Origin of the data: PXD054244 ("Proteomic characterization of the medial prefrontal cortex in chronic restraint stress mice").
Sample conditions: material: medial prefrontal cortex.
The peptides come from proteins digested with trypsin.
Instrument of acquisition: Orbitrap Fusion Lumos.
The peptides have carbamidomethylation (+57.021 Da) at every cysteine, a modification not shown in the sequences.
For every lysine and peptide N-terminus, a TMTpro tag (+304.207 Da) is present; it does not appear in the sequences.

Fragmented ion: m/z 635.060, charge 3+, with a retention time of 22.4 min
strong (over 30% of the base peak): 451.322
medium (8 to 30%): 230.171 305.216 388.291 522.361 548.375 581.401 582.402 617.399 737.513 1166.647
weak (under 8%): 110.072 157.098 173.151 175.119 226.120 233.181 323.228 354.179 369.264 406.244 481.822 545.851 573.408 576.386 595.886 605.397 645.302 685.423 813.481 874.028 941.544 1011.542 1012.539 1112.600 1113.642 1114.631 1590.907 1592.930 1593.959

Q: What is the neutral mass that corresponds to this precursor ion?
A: It comes to 1902.158 Da, via (m/z − 1.00728) × 3.

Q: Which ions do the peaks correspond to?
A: y1 +K 451.322; y2 +A 522.361; y3 +Y 685.423; y4 +Q 813.481; y5 +Q 941.544; y7 +PQ 1166.647; b1 +K 737.513; b1^2 369.264; b3^2 +PQ 481.822; b4^2 +Q 545.851; int(PQ) 226.120; int(PQQ) 354.179; int(PQQQY) 645.302; intact tag 305.216

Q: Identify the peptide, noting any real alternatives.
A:
  KPQQQYAK: 0.99

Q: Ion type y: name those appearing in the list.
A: y1, y2, y3, y4, y5 and y7.

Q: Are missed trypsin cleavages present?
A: Missed cleavages: none.

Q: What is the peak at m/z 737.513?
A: The peak at m/z 737.513 is assigned to b1, which represents the first residue (K), charge 1+.